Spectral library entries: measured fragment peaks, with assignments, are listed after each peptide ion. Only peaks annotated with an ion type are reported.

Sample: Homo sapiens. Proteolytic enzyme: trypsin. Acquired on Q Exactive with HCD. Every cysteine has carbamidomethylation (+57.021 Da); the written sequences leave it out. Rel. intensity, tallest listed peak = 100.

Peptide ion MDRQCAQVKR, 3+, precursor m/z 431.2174
580.800 / 100 = y9++
402.282 / 62 = y3+
530.340 / 57 = y4+
175.119 / 57 = y1+
104.052 / 51 = M immonium
572.287 / 48 = y9-NH3++
523.287 / 32 = y8++
303.214 / 30 = y2+
513.313 / 26 = y4-NH3+
601.377 / 24 = y5+
762.301 / 23 = b6+
691.263 / 21 = b5+
531.234 / 19 = b4+
425.540 / 17 = prec-NH3+++
514.774 / 17 = y8-NH3++
734.306 / 17 = a6+
101.070 / 14 = Q immonium
890.360 / 13 = b7+
133.043 / 11 = C(cam) immonium
403.175 / 11 = b3+
346.136 / 11 = b5++
257.160 / 9 = y4-NH3++
349.194 / 8 = y8+++
286.187 / 8 = y2-NH3+
584.350 / 8 = y5-NH3+
663.267 / 8 = a5+
512.330 / 7 = y4-H2O+
761.407 / 6 = y6+
381.654 / 6 = b6++
560.223 / 5 = int DRQC
266.121 / 5 = b4++
889.464 / 4 = y7+
Confidence in the match: 99%

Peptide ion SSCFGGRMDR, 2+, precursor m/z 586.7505
175.119 / 100 = y1+
998.379 / 86 = b9+
674.302 / 61 = y6-NH3+
821.370 / 49 = y7-NH3+
133.043 / 46 = C(cam) immonium
577.745 / 31 = prec-H2O++
317.091 / 23 = b3-H2O+
981.402 / 23 = y8-NH3+
147.076 / 14 = a2+
491.204 / 14 = y8-NH3++
499.718 / 14 = y8++
280.111 / 13 = int CF-CO
175.071 / 12 = b2+
335.101 / 11 = b3+
112.087 / 10 = R-NH3 immonium
617.280 / 10 = y5-NH3+
543.233 / 9 = y9++
421.186 / 9 = y3+
419.702 / 8 = y7++
248.069 / 7 = int SC
120.081 / 7 = F immonium
158.092 / 7 = y1-NH3+
752.309 / 6 = b7+
838.396 / 5 = y7+
673.318 / 5 = y6-H2O+
691.326 / 4 = y6+
534.721 / 4 = y9-NH3++
290.145 / 4 = y2+
308.105 / 4 = int CF
883.350 / 4 = b8+
346.168 / 3 = y6++
Confidence in the match: 99%

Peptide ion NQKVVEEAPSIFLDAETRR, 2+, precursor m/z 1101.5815
1093.066 / 100 = prec-NH3++
632.346 / 68 = y5+
175.119 / 30 = y1+
470.271 / 26 = b4+
1570.813 / 25 = b14+
1092.572 / 22 = prec-H2O++
898.461 / 18 = b8+
1287.669 / 17 = y11-NH3+
1304.698 / 17 = y11+
243.109 / 16 = b2+
1375.733 / 16 = y12+
827.424 / 15 = b7+
432.267 / 13 = y3+
569.341 / 12 = b5+
981.030 / 11 = y17++ isotope
698.381 / 10 = b6+
1504.777 / 9 = y13+
1616.795 / 8 = y14-NH3+
980.527 / 8 = y17++
1358.709 / 7 = y12-NH3+
371.204 / 7 = b3+
2028.052 / 7 = b18+
916.475 / 7 = y16++
1633.811 / 6 = y14+
1715.862 / 6 = y15-NH3+
752.891 / 6 = y13++
1487.751 / 5 = y13-NH3+
452.260 / 5 = b4-H2O+
615.321 / 5 = y5-NH3+
453.244 / 5 = b4-NH3+
1732.887 / 5 = y15+
226.082 / 5 = b2-NH3+
354.177 / 4 = b3-NH3+
688.367 / 4 = y12++
747.372 / 4 = y6+
990.506 / 4 = y8-NH3+
1286.685 / 4 = y11-H2O+
Confidence in the match: 99%

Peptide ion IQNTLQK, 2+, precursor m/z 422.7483
129.102 / 100 = y1-H2O+
603.345 / 64 = y5+
714.377 / 57 = y6-NH3+
147.113 / 48 = y1+
731.401 / 43 = y6+
130.086 / 35 = y1-NH3+
258.145 / 32 = y2-NH3+
242.150 / 28 = b2+
275.171 / 24 = y2+
388.255 / 16 = y3+
257.161 / 16 = y2-H2O+
225.123 / 15 = b2-NH3+
713.394 / 15 = y6-H2O+
489.303 / 15 = y4+
216.098 / 15 = int NT
586.318 / 12 = y5-NH3+
329.182 / 10 = int NTL
457.240 / 10 = b4+
101.071 / 10 = Q immonium
357.200 / 9 = y6-H2O++
440.212 / 9 = b4-NH3+
439.229 / 8 = b4-H2O+
311.171 / 7 = int NTL-H2O
326.146 / 6 = int QNT-H2O
243.109 / 5 = int QN
344.156 / 5 = int QNT
Confidence in the match: 99%